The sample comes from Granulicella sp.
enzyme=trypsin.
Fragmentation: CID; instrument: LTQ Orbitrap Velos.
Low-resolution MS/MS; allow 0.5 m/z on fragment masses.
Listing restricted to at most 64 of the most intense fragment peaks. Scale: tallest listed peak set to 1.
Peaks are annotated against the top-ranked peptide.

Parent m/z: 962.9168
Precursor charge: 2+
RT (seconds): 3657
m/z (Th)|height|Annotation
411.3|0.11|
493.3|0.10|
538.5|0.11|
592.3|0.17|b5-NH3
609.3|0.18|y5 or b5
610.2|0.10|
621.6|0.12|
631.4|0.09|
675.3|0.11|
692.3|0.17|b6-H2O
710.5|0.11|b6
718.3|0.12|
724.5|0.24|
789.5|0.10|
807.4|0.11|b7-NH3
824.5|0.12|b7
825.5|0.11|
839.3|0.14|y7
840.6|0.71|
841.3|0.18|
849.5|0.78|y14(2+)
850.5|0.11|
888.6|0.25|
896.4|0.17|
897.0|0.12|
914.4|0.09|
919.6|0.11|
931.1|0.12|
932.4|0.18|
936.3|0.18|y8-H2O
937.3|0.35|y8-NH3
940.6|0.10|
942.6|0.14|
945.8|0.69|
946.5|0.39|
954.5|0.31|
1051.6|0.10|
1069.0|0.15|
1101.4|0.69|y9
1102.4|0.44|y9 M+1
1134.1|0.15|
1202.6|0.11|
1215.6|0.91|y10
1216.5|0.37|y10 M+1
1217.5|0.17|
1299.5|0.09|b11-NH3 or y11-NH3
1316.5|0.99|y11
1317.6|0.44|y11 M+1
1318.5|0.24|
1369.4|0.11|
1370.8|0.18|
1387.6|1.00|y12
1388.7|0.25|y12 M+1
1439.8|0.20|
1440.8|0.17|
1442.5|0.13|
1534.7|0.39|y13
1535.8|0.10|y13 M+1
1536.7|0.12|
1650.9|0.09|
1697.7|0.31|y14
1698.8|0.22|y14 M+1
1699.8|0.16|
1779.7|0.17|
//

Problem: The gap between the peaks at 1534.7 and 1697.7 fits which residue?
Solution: The residue matching the gap of 163.0 is tyrosine (Y), residue mass 163.1.

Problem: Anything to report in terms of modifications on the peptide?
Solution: No, there is none to report.

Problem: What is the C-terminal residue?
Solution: Lysine (K)

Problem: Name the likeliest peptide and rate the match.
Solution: VQYFATNFDDDEGFEK 99%

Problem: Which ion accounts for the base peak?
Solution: It is y12 at m/z 1387.6: the last 12 residues (ATNFDDDEGFEK), charge 1+.